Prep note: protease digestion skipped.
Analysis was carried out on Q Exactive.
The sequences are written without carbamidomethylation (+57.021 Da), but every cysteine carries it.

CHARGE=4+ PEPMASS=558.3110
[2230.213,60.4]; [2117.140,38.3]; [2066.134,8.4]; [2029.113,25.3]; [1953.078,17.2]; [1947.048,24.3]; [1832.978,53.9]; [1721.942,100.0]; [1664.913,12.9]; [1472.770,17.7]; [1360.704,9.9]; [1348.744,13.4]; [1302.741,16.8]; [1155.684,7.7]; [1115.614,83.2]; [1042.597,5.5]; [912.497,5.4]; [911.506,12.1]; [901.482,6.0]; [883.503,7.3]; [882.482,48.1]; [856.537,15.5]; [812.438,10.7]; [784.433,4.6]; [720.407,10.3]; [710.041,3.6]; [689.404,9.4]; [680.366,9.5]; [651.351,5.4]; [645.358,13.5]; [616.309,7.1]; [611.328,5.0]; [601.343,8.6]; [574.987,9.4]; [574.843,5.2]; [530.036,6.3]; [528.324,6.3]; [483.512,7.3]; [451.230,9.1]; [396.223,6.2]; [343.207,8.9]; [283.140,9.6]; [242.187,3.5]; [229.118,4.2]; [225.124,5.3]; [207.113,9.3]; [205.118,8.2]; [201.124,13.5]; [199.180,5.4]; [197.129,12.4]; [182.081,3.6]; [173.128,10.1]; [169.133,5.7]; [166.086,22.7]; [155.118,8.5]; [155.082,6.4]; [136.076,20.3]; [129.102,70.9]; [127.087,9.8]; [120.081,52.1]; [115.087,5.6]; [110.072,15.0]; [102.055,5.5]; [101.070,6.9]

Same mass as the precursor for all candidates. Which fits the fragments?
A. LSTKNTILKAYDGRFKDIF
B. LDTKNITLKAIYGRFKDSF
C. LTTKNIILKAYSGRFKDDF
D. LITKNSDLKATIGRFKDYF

The answer is A.

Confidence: 99%
Annotated peaks: 120.081 [immonium F], 136.076 [immonium Y], 166.086 [y1], 173.128 [a2], 201.124 [b2], 530.036 [y18^4], 616.309 [y10^2], 645.358 [b6], 651.351 [b17^3], 784.433 [y13-H2O^2], 882.482 [y7], 1115.614 [prec^2], 1348.744 [b12], 2117.140 [y18], 2230.213 [prec]